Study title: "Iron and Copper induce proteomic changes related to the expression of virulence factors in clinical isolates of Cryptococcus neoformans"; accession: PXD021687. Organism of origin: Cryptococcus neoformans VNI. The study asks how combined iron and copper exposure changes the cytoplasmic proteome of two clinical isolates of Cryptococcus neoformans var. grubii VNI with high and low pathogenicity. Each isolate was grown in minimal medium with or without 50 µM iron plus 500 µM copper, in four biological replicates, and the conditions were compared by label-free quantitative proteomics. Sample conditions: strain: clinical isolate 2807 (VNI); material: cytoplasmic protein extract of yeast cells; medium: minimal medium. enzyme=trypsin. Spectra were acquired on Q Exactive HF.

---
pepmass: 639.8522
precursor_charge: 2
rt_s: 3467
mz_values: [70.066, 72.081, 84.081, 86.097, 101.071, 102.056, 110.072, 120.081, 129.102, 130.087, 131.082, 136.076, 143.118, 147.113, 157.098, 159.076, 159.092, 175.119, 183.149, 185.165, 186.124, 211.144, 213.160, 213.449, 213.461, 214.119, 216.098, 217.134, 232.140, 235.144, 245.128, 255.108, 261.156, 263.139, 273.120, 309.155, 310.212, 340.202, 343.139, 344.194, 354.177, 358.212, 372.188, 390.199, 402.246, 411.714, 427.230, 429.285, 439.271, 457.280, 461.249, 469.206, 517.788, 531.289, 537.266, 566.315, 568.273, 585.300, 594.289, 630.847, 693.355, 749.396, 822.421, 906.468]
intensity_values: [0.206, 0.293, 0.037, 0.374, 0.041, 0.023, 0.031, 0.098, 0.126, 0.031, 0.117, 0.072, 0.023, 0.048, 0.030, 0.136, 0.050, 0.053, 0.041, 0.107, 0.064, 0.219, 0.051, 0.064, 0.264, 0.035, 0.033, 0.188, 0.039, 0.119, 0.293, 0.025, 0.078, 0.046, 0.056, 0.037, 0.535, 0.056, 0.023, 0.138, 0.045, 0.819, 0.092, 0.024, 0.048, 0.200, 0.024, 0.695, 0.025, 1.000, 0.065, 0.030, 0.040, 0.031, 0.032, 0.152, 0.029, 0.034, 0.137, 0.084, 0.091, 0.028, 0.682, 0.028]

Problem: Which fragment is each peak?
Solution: y1 +R at 175.119, y2 +G at 232.140, y4 +AV at 402.246, y5 +E at 531.289, y8 +PGH at 822.421, y8^2 at 411.714, y9^2 +V at 461.249, y10^2 +L at 517.788, y11^2 +P at 566.315, b2 +FP at 245.128, b3 +L at 358.212, b4 +V at 457.280, b3-H2O at 340.202, b4-H2O at 439.271, a2 at 217.134, a4 at 429.285, p-H2O^2 at 630.847, VG-CO internal at 129.102, VG internal at 157.098, PL-CO internal at 183.149, LV-CO internal at 185.165, PL internal at 211.144, LV internal at 213.160, PLV internal at 310.212, P immonium at 70.066, V immonium at 72.081, L/I immonium at 86.097, E immonium at 102.056, H immonium at 110.072, F immonium at 120.081

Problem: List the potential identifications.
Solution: FPLVPGHEAVGR - very high, 99%

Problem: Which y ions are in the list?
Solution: y1, y2, y4, y5, y8, y9, y10 and y11.

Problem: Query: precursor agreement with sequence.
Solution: Calculated m/z: 639.8513; error: +1.4 ppm.

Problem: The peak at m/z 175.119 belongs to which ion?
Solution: m/z 175.119 is due to y1, that is, the last residue (R), charge 1+.

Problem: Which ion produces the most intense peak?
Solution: Ion: b4. m/z: 457.280. Corresponds to the first 4 residues (FPLV), charge 1+.